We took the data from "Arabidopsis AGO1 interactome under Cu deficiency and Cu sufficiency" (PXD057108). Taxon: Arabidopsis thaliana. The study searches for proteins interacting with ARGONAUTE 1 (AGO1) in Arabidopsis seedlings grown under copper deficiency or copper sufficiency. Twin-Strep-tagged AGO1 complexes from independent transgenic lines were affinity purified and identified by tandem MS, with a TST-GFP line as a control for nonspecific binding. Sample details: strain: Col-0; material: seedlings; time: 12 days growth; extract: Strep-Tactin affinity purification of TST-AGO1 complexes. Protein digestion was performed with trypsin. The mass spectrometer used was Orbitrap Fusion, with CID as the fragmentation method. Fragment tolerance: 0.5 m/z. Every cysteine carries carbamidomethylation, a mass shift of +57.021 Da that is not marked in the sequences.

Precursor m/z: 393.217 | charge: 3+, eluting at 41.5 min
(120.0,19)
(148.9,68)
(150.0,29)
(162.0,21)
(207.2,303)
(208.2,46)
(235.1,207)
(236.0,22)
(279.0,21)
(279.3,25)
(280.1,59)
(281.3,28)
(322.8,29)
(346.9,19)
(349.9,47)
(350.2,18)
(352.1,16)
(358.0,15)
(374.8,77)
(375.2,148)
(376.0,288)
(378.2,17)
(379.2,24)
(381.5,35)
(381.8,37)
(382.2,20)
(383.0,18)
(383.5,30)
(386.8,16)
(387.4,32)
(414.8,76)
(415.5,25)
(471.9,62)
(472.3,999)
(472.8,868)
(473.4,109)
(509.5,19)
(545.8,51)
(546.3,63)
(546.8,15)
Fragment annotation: a2 = 207.2; b2 = 235.1; y5++ = 322.8; y6++ = 379.2; y7++ = 414.8; y8++ = 472.3; y9++ = 545.8
Sequences that fit: {"SFDAIRAELR": "confident, 99%"}
Elemental formula: C51H84N16O16 | Calculated monoisotopic mass: 1176.6251 Da | Bond coverage: 5 of 9 | Neutral mass: 1176.629 Da | Order taken from the database: R6-R10